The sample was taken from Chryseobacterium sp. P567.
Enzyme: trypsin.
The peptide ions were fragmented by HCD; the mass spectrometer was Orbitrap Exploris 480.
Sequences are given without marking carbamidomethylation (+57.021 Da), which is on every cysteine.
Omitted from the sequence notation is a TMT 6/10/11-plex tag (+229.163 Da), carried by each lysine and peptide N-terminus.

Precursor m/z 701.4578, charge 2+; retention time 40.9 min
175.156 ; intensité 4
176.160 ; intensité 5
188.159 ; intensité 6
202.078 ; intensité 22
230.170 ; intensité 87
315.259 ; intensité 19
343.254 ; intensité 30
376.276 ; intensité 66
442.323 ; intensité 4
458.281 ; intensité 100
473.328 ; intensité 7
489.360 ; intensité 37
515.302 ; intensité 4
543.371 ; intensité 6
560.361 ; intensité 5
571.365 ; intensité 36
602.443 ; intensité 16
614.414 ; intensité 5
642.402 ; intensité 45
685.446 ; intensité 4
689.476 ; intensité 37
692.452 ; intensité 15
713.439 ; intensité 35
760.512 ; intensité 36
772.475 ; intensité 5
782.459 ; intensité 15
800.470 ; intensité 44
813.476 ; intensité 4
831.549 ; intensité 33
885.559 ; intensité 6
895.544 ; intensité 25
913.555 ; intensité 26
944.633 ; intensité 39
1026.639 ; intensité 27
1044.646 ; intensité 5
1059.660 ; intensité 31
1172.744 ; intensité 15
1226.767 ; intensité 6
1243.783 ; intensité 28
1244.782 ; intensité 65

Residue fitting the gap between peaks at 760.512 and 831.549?
The spacing of 71.037 matches alanine (A), whose residue mass is 71.037.

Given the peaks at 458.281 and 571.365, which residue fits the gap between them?
The gap equals 113.084 and corresponds to leucine or isoleucine (L/I), which has a residue mass of 113.084.

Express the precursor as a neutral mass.
1400.901 Da = 2 × (m/z − 1.00728).

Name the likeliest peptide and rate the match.
LDLAASIIK, probability 0.99

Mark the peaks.
458.281: b2
230.170: whole tag
376.276: y1
642.402: b4
800.470: b6
944.633: y7
489.360: y2
689.476: y4
760.512: y5
571.365: b3
713.439: b5
831.549: y6
1059.660: y8
343.254: b1
1026.639: b8
913.555: b7
895.544: b7-H2O
315.259: a1
602.443: y3
692.452: prec-H2O^2
782.459: b6-H2O
885.559: a7
543.371: a3
772.475: a6
685.446: a5

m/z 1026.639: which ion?
The ion at m/z 1026.639 is b8, corresponding to the first 8 residues (LDLAASII), charge 1+.